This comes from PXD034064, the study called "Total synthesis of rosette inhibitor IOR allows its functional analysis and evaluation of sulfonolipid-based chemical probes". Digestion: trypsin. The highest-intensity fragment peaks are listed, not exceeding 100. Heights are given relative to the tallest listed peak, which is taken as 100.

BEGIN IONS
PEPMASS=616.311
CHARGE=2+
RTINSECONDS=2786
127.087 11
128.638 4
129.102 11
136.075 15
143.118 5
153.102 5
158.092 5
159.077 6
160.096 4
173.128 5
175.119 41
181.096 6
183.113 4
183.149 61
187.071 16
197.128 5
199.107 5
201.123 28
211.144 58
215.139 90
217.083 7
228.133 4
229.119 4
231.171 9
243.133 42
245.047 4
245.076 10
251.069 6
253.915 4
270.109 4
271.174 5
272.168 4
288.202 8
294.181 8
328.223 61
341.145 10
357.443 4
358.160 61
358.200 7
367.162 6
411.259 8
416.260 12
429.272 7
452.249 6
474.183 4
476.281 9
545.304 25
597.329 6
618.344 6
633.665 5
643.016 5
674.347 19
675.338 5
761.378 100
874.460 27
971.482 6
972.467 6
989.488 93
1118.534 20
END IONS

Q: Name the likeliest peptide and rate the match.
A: LEDISEEQLR (confidence 0.99)

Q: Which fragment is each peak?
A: 158.092 = y1-NH3 | 173.128 = IS-CO internal | 175.119 = y1 | 183.113 = IS-H2O internal | 201.123 = IS internal | 215.139 = a2 | 217.083 = SE internal | 229.119 = DI internal | 243.133 = b2 | 245.076 = ED internal | 271.174 = y2-NH3 | 288.202 = y2 | 358.160 = b3 | 416.260 = y3 | 474.183 = SEEQ internal | 545.304 = y4 | 674.347 = y5 | 761.378 = y6 | 874.460 = y7 | 971.482 = y8-H2O | 972.467 = y8-NH3 | 989.488 = y8 | 1118.534 = y9